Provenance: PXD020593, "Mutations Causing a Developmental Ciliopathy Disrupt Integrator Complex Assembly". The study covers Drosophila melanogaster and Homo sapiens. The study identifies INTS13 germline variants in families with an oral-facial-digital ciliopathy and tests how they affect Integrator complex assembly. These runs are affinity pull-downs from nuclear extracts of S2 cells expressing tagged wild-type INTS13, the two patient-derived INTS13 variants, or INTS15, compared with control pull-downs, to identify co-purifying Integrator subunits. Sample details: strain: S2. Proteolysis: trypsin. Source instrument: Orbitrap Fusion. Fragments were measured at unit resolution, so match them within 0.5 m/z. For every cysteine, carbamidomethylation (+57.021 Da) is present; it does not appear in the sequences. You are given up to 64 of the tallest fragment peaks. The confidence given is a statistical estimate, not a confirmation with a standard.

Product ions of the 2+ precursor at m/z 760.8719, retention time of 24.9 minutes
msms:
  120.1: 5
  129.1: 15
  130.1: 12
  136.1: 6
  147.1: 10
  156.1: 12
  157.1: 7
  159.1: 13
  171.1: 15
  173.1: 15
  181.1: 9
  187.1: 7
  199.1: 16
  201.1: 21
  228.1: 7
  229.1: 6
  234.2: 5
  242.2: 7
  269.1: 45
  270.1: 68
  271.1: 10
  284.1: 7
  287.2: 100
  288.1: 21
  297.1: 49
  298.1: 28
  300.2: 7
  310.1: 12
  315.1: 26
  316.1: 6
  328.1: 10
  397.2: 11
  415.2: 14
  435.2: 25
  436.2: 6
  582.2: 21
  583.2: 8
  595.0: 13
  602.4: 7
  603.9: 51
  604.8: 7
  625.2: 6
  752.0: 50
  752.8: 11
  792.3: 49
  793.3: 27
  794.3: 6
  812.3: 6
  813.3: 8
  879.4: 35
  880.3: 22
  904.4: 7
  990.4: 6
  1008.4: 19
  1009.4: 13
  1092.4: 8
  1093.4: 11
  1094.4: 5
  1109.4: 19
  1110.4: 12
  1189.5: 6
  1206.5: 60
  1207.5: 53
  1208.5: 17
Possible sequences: {"QWPTESPLFGGSSK": "very high"}
Mods: none; Theoretical neutral mass: 1519.7307 Da; Precursor error: -1.0 ppm; Bonds covered: 9 of 13; Observed mass: 1519.729 Da
Labelled peaks: 120.1 [immonium F], 147.1 [y_1], 159.1 [immonium W], 234.2 [y_2], 287.2 [a_2], 297.1 [b_2-18], 315.1 [b_2], 435.2 [y_5], 436.2 [y_5 M+1], 582.2 [y_6], 583.2 [y_6 M+1], 595.0 [y_12-18^2], 603.9 [y_12^2], 625.2 [b_5-17], 752.0 [parent-18^2], 792.3 [y_8], 793.3 [y_8 M+1], 879.4 [y_9], 880.3 [y_9 M+1], 990.4 [y_10-18], 1008.4 [y_10], 1009.4 [y_10 M+1], 1092.4 [y_11-17], 1109.4 [y_11], 1110.4 [y_11 M+1], 1189.5 [y_12-17], 1206.5 [y_12], 1207.5 [y_12 M+1]